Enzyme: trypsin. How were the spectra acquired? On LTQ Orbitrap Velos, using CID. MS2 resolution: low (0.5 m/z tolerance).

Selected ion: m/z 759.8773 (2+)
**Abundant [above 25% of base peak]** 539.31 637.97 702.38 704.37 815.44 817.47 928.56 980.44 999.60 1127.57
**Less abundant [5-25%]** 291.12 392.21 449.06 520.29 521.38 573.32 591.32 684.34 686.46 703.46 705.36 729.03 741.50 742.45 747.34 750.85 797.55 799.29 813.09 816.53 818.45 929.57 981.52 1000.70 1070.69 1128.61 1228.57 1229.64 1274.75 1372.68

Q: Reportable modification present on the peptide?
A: No, none to report.

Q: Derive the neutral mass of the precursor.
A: Mass (neutral) 1517.740 Da, computed as (m/z − 1.00728) × 2.

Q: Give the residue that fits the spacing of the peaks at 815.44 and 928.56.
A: Gap of 113.12 observed, consistent with residue mass 113.08 for leucine or isoleucine (L/I).

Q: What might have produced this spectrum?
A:
1) DEFGAALLYFTGSK [confident]

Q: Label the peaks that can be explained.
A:
291.12 y3
392.21 b3 or y4
449.06 b4
520.29 b5
539.31 y5
573.32 b6-H2O
591.32 b6
637.97 y12++
684.34 y6-H2O
686.46 b7-H2O
702.38 y6
703.46 y6 M+1
704.37 b7
705.36 b7 M+1
750.85 precursor-H2O++
797.55 y7-H2O
815.44 y7
816.53 y7 M+1
817.47 b8
818.45 b8 M+1
928.56 y8
929.57 y8 M+1
980.44 b9
981.52 b9 M+1
999.60 y9
1000.70 y9 M+1
1070.69 y10
1127.57 y11 or b10
1228.57 b11
1229.64 b11 M+1
1274.75 y12
1372.68 b13

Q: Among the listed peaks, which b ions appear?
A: b4, b5, b6, b7, b8, b9, b11 and b13.

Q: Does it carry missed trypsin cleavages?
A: No.